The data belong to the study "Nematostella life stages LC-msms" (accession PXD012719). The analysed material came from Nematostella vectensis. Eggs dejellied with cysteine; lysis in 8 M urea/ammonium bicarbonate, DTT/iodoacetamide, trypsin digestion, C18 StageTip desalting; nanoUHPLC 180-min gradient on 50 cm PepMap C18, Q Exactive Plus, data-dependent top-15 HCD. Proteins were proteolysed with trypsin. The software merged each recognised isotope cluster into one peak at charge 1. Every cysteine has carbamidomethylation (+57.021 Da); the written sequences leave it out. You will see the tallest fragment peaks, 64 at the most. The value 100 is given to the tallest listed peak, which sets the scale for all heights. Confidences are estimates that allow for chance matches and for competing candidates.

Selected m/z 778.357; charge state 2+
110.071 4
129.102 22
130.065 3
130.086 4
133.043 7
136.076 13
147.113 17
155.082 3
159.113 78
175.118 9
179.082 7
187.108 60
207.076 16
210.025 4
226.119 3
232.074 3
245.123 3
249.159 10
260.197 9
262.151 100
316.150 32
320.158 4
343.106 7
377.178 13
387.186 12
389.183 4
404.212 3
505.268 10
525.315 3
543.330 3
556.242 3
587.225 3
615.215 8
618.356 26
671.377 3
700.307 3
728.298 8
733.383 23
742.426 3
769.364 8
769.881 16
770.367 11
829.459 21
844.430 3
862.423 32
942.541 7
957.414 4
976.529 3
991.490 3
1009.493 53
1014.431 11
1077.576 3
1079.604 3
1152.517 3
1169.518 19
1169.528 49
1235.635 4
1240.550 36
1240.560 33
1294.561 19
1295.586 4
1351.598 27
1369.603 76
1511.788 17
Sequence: SVEACFEDLKDSR (confident, 99%)
PTMs: only the fixed ones; Monoisotopic mass: 1554.6984 Da; Share of listed intensity explained: 66%; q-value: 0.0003; Organism: Nematostella vectensis; Measured neutral mass: 1554.699 Da; Order not shown by the fragments: S1-V2
Peak identities:
- y(2), 262.151
- a(2), 159.113
- y(11), 1369.603
- b(2), 187.108
- y(8), 1009.493
- y(9), 1169.528
- y(10), 1240.560
- b(3), 316.150
- y(7), 862.423
- y(11)-H2O, 1351.598
- y(5), 618.356
- y(6), 733.383
- b(11), 1294.561
- y(3), 377.178
- b(4), 387.186
- y(4), 505.268
- y(1), 175.118
- immonium C(cam), 133.043
- y(8)-H2O, 991.490
- int AC, 232.074
- y(2)-NH3, 245.123